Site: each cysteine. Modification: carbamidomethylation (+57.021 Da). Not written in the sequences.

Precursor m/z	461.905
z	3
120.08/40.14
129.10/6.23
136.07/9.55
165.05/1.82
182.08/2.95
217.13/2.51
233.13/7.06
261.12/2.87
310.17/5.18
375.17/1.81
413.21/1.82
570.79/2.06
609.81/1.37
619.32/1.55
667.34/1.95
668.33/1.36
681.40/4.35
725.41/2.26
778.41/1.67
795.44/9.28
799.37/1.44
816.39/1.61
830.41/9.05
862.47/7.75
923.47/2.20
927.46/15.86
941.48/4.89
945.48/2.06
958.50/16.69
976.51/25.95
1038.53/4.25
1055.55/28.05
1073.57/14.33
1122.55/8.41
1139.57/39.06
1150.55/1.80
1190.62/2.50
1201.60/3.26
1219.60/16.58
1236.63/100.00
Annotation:
182.08	y1 +Y
310.17	y2 +K
725.41	y5 +RMK
862.47	y6 +H
976.51	y7 +N
1139.57	y8 +Y
1236.63	y9 +P
1122.55	y8-NH3
1219.60	y9-NH3
217.13	a2
233.13	int. PY-CO
261.12	int. PY
375.17	int. PYN
668.33	int. PYNHR
799.37	int. PYNHRM
120.08	imm. F
136.07	imm. Y
Proposed peptide: FPYNHRMKKY, very strong
Molecular formula: C65H94N18O14S
Matched intensity: 66%
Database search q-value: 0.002
Protein match: Aconitate hydratase, mitochondrial (ACO2, Q99798)
Protein positions: 297-306
Neutral mass: 1382.693 Da
Order not fixed by the main ion series: R6-K8

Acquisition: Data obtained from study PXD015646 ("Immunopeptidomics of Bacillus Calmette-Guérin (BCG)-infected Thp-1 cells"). Sample details: organism: Homo sapiens infected with Mycobacterium bovis BCG; strain: THP-1; material: macrophage-like cells (PMA-differentiated); treatment: infection with BCG-GFP; extract: HLA class I-bound peptides (W6/32 immunoprecipitation); fraction: pooled odd HPLC fractions. Protease: none. Acquisition instrument: Orbitrap Fusion Lumos.